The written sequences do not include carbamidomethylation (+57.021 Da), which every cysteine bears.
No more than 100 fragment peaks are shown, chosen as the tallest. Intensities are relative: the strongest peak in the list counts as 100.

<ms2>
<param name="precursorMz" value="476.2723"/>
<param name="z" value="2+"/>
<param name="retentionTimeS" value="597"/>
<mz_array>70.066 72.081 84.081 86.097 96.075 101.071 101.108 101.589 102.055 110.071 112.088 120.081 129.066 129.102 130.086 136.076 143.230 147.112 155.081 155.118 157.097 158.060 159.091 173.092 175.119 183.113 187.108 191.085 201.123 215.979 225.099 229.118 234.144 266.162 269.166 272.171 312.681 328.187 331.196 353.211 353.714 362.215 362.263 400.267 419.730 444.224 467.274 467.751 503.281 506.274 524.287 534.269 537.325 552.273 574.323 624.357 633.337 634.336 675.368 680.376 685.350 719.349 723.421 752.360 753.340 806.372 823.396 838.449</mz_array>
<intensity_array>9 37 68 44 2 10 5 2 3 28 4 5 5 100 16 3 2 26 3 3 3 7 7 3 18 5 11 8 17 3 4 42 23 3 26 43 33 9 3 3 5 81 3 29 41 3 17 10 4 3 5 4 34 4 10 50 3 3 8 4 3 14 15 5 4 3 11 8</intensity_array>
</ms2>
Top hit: LDVSHKPR (secure, 99%)
Modifications: none
Theoretical neutral mass: 950.5298 Da
Error: +0.3 ppm
Bond coverage: 7 of 7
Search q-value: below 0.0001
Protein: Methionine--tRNA ligase, cytoplasmic (100118578, A0A7M7LKN2)
Location: 98-105
Organism: Nasonia vitripennis
Observed mass: 950.530 Da
Residues the ladder does not order: none
Peak assignments: 70.066 is immonium P, 72.081 is immonium V, 84.081 is immonium K-17, 86.097 is immonium L/I, 101.108 is immonium K, 110.071 is immonium H, 112.088 is immonium R-17, 175.119 is y1, 187.108 is int. VS, 201.123 is a2, 225.099 is int. SH, 229.118 is b2, 266.162 is int. HK, 269.166 is y4^2+, 272.171 is y2, 312.681 is y5^2+, 328.187 is b3, 353.211 is y6-18^2+, 362.215 is y6^2+, 400.267 is y3, 419.730 is y7^2+, 467.751 is parent-17^2+, 534.269 is b5-18, 537.325 is y4, 552.273 is b5, 624.357 is y5, 680.376 is b6, 723.421 is y6, 838.449 is y7

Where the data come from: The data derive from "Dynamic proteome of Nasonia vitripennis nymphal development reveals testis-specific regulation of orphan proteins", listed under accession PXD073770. Material from Nasonia vitripennis was analysed. The digestion used trypsin. Measured on Q Exactive HF.